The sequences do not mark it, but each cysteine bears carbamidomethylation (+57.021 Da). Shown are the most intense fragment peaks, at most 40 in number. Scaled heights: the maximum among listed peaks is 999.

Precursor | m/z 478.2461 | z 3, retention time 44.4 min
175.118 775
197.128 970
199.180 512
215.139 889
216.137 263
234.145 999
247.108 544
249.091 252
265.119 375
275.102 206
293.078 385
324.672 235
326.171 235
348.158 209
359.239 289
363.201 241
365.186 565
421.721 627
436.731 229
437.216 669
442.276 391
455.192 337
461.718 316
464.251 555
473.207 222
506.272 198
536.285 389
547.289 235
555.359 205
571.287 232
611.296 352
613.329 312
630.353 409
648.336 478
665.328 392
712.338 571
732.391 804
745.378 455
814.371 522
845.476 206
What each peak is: 175.118 is y1 +R | 359.239 is y3 +AL | 506.272 is y4 +M(ox) | 571.287 is b5 | 814.371 is b7 +QD | 442.276 is y4-CH4SO | 555.359 is y5-CH4SO
Potential peptides:
#1 IGREDQDLM(ox)ALR (confidence 90%)
Modified residues: oxidation on M9 | Molecular formula: C58H101N19O21S | Bond coverage: 5 of 11 | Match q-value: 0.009

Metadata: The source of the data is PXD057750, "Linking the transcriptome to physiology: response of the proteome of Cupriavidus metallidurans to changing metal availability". This sample is of Cupriavidus metallidurans CH34 origin. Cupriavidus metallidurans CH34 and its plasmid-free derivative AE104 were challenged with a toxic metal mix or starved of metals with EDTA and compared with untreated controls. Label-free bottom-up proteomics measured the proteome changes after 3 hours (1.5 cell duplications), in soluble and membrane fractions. Proteolysis was carried out with trypsin. Instrument and fragmentation method: Orbitrap Exploris 480, HCD.